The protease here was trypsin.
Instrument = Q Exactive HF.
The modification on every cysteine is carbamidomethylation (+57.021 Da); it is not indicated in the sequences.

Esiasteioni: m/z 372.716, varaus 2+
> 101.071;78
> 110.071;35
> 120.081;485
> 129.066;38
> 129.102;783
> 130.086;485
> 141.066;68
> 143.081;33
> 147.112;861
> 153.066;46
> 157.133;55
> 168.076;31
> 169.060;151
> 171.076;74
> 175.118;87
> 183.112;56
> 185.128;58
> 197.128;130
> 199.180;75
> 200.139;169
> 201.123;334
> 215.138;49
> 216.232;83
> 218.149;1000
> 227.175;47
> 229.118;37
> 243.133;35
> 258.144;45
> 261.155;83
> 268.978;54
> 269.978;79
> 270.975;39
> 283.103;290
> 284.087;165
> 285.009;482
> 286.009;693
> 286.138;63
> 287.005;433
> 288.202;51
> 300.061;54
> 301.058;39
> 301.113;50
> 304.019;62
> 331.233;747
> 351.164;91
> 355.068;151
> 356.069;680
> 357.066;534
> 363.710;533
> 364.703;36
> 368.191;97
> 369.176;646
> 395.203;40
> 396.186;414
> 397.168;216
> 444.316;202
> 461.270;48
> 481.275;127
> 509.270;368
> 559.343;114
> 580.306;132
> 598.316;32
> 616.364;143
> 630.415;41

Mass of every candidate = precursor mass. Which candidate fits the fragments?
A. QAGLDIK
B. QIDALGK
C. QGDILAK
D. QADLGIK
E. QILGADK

(C)
Ion types: b and y; matched: 3 for A, 3 for B, 8 for C, 3 for D and 3 for E.

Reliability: firm
Peak identities: a1 = 101.07, y1-H2O = 129.10, y1-NH3 = 130.09, y1 = 147.11, int. LA-CO = 157.13, b2-H2O = 168.08, b2-NH3 = 169.06, int. LA = 185.13, int. IL-CO = 199.18, y2-H2O = 200.14, y2-NH3 = 201.12, y2 = 218.15, int. IL = 227.18, int. DI = 229.12, b3-H2O = 283.10, b3-NH3 = 284.09, int. GDI = 286.14, b3 = 301.11, y3 = 331.23, parent-H2O++ = 363.71, b4-H2O = 396.19, b4-NH3 = 397.17, y4 = 444.32, b5-H2O = 509.27, y5 = 559.34, b6-H2O = 580.31, b6 = 598.32, y6 = 616.36